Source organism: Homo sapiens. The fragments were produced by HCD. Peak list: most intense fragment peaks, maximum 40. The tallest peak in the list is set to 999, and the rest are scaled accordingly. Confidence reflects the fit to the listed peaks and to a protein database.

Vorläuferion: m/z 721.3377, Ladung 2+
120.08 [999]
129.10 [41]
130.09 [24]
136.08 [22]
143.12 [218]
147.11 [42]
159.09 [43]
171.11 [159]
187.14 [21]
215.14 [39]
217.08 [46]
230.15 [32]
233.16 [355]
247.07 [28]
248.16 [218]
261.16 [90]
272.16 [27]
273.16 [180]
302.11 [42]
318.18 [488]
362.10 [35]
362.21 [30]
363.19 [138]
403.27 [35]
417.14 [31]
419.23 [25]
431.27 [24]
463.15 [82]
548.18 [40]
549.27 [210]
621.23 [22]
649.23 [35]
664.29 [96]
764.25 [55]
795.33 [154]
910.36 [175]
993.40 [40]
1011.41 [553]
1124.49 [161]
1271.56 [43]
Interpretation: GLFITDMDWDTK, almost certain
Chemical formula: C65H96N14O21S; Cleavages seen: 10 of 11; Protein's organism: Homo sapiens; Precursor neutral mass: 1440.661 Da
Fragment assignments: 120.08 F immonium, 129.10 y1-H2O, 130.09 y1-NH3, 143.12 a2, 147.11 y1, 159.09 W immonium, 171.11 b2, 187.14 internal-IT-CO, 215.14 internal-IT, 217.08 internal-TD, 230.15 y2-H2O, 233.16 internal-LF-CO, 247.07 internal-DM, 248.16 y2, 261.16 internal-LF, 302.11 internal-DW, 318.18 b3, 362.10 internal-DMD, 362.21 internal-FIT, 363.19 y3, 403.27 a4, 417.14 internal-DWD, 431.27 b4, 463.15 internal-TDMD, 548.18 internal-DMDW, 549.27 y4, 664.29 y5, 795.33 y6, 910.36 y7, 993.40 y8-H2O, 1011.41 y8, 1124.49 y9, 1271.56 y10